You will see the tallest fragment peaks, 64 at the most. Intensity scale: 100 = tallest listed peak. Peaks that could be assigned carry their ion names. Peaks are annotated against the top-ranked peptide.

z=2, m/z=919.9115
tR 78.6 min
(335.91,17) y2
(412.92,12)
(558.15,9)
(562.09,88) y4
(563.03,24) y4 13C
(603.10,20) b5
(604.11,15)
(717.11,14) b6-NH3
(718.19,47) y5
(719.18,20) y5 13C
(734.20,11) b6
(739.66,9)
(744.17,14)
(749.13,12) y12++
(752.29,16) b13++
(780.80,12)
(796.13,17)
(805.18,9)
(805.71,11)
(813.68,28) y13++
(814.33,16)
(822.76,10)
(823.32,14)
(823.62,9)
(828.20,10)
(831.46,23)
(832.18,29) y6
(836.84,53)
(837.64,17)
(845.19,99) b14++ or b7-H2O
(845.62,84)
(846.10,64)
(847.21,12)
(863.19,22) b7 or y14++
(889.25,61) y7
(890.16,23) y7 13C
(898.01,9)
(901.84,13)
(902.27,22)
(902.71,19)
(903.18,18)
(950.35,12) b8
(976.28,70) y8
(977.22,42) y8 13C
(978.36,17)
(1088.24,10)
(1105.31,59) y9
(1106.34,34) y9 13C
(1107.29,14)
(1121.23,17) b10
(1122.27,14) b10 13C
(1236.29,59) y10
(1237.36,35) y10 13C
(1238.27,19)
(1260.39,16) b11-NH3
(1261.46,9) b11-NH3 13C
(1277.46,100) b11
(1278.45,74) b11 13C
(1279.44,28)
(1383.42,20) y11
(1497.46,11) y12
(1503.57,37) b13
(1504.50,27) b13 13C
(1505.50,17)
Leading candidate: IVENFMESGNRPEWM
Reliability: confident
Also possible: none close
Molecular formula: C80H119N21O25S2
Error: -2.3 ppm
Bond coverage: 11 of 14
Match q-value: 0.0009
Order taken from the database: I1-V2, P12-E13, W14-M15

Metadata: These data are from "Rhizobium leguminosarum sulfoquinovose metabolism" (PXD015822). The sample comes from Rhizobium cf. leguminosarum. Conditions of this sample: material: whole cell lysate; treatment: sulfoquinovose. Digested with trypsin. Instrument: LTQ Orbitrap Elite; fragmentation: CID. Fragment masses are of low resolution, good to about 0.5 m/z.